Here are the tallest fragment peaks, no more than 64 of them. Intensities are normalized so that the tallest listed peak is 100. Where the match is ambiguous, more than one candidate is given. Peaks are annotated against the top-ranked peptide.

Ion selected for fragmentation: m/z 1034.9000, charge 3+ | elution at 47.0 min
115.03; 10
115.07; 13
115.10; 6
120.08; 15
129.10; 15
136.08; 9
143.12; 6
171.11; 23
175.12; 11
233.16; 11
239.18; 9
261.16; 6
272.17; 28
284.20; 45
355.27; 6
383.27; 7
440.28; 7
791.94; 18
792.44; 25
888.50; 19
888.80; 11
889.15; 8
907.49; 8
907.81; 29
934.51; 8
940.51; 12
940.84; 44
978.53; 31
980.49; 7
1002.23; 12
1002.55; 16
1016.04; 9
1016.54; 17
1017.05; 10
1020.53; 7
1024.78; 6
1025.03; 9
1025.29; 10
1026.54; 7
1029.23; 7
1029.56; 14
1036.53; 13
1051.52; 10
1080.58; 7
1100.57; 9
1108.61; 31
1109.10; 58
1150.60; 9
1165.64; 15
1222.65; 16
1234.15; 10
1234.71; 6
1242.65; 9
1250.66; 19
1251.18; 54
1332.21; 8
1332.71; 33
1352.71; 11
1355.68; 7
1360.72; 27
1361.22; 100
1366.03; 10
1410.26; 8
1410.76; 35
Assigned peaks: 136.08 immonium Y; 143.12 a2; 171.11 b2; 175.12 y1; 284.20 b3; 355.27 a4; 383.27 b4; 440.28 b5; 791.94 y15++; 792.44 y15++ isotope; 888.50 y8; 934.51 y18++; 1016.04 y19++; 1016.54 y19++ isotope; 1029.23 precursor-NH3+++; 1029.56 precursor-NH3+++ isotope; 1100.57 y10; 1108.61 y21++; 1242.65 y12; 1250.66 y24++; 1332.21 y25++; 1360.72 y26++; 1410.26 y27++
ID: VAIVGYGNIGKYAVDALRAAPDMELAGIVR (90%)
Mods: none
Explained intensity: 32%
Cleavages seen: 13 of 29
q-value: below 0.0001
Taxon: Akkermansia muciniphila
Order not shown by the fragments: V1-A2, G7-I9, G10-K11, A13-D15, A16-R18, P21-D22, M23-V29

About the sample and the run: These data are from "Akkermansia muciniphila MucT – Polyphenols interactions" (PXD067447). organism=Akkermansia muciniphila ATCC BAA-835. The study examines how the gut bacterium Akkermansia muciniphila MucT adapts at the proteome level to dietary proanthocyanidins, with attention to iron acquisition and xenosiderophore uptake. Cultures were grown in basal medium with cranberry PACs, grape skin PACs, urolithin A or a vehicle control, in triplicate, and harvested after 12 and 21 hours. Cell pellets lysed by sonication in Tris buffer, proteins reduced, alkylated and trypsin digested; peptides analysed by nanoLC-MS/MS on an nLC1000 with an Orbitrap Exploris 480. Recorded for this sample: strain: MucT (ATCC BAA-835); material: cells; medium: basal medium; treatment: vehicle control; time: 12 h. Cleaved with trypsin. Which instrument and fragmentation? Orbitrap Exploris 480 and HCD.